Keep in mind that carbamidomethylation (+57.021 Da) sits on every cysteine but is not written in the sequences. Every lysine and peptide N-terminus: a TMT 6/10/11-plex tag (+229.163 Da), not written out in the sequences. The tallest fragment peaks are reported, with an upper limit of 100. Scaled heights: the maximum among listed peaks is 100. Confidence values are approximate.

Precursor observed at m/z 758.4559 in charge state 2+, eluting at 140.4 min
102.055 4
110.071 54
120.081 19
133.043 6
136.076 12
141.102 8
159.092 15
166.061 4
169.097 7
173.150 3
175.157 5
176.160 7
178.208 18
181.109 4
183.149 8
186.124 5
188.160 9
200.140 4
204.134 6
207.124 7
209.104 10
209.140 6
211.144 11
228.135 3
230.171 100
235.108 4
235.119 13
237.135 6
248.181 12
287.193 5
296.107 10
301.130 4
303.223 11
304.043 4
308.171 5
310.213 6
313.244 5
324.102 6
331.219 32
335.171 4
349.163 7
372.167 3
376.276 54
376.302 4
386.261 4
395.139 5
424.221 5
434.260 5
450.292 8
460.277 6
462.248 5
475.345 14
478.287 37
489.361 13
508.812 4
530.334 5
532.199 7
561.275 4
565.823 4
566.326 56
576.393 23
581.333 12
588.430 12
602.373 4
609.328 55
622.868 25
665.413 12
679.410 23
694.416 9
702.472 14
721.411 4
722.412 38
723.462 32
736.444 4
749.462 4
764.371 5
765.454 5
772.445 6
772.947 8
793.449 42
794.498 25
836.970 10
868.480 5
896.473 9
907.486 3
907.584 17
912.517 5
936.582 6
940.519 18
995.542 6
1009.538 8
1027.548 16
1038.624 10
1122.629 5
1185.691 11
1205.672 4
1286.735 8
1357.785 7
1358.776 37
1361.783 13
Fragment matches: 376.276: y1+ +K, 489.361: y2+ +L, 576.393: y3+ +S, 723.462: y4+ +F, 794.498: y5+ +A, 907.584: y6+ +L, 1038.624: y7+ +M, 1185.691: y8+ +F, 331.219: b1+ +T, 478.287: b2+ +F, 609.328: b3+ +M, 722.412: b4+ +L, 793.449: b5+ +A, 940.519: b6+ +F, 1027.548: b7+ +S, 460.277: b2-H2O+, 1009.538: b7-H2O+, 1122.629: b8-H2O+, 303.223: a1+, 450.292: a2+, 581.333: a3+, 694.416: a4+, 765.454: a5+, 912.517: a6+, 120.081: F immonium, 230.171: tag ion
Leading candidate: TFMLAFSLK (99%)
Modified residues: only the fixed ones
Theoretical neutral mass: 1514.8937 Da
Intensity explained: 48%
Cleavages seen: 8 of 8
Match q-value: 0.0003
Precursor neutral mass: 1514.897 Da

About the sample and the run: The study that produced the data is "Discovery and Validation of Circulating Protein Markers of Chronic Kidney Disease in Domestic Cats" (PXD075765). Derived from Felis catus. The study sought serum protein biomarkers for early detection of chronic kidney disease in domestic cats. Serum from cats with chronic kidney disease and healthy control cats was profiled by shotgun proteomics in two independent cohorts. Proteins were cut into peptides with trypsin. The mass spectrometer used for acquisition was Orbitrap Fusion Lumos.